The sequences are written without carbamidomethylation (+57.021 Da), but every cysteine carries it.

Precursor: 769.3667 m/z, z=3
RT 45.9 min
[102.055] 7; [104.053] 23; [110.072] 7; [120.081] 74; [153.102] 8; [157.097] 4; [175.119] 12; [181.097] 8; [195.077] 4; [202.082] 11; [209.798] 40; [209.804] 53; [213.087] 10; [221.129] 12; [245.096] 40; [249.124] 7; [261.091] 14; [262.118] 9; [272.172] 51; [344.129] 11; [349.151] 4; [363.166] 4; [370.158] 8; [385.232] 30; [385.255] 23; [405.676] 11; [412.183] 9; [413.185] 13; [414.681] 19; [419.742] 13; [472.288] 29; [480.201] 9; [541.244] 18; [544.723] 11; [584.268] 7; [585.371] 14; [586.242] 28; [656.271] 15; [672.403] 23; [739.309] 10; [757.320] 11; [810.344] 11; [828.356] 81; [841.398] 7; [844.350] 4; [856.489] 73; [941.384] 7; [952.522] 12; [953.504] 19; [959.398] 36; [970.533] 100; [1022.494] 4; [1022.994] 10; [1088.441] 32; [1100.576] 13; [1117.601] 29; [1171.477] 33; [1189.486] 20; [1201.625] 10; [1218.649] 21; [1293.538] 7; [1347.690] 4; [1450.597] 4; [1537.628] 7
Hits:
1. PM(+15.99)PAQDTAMETFNSPSLSLPR: secure, 99%
Mods: oxidation on M2; Elemental formula: C98H156N26O34S2; Theoretical neutral mass: 2305.0719 Da; Mass error: +2.8 ppm; Share of listed intensity explained: 81%; Bond coverage: 18 of 20; Protein: Prickle planar cell polarity protein 3 (PRICKLE3, O43900); Location: 577-597; Precursor neutral mass: 2305.078 Da; Stretches of unproven order: P1-M2, P3-A4
Matched peaks: 102.055: imm E | 104.053: imm M | 120.081: imm F | 175.119: y1+ | 181.097: b2-CH4SO+ | 202.082: NS internal | 221.129: TF-CO internal | 245.096: b2+ | 249.124: TF internal | 261.091: ME internal | 262.118: FN internal | 272.172: y2+ | 349.151: FNS internal | 363.166: TFN internal | 385.232: y7++ | 385.255: y3+ | 412.183: PAQD internal | 413.185: b4+ | 419.742: y8-H2O++ | 472.288: y4+ | 541.244: b5+ | 584.268: PAQDTA internal | 585.371: y5+ | 656.271: b6+ | 672.403: y6+ | 739.309: b7-H2O+ | 757.320: b7+ | 810.344: b8-H2O+ | 828.356: b8+ | 856.489: y8+ | 941.384: b9-H2O+ | 952.522: y9-H2O+ | 953.504: y9-NH3+ | 959.398: b9+ | 970.533: y9+ | 1022.494: y19-H2O++ | 1022.994: y19-NH3++ | 1088.441: b10+ | 1100.576: y10-NH3+ | 1117.601: y10+ | 1171.477: b11-H2O+ | 1189.486: b11+ | 1201.625: y11-NH3+ | 1218.649: y11+ | 1347.690: y12+ | 1450.597: b13+ | 1537.628: b14+

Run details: In terms of species, the sample is from Homo sapiens. Sample conditions: strain: U2OS; material: cells; extract: SUMO-modified peptides enriched; method: Q Exactive HF, fractionated; fraction: fraction 5. The protease used was trypsin. For these spectra the fragmentation method was HCD.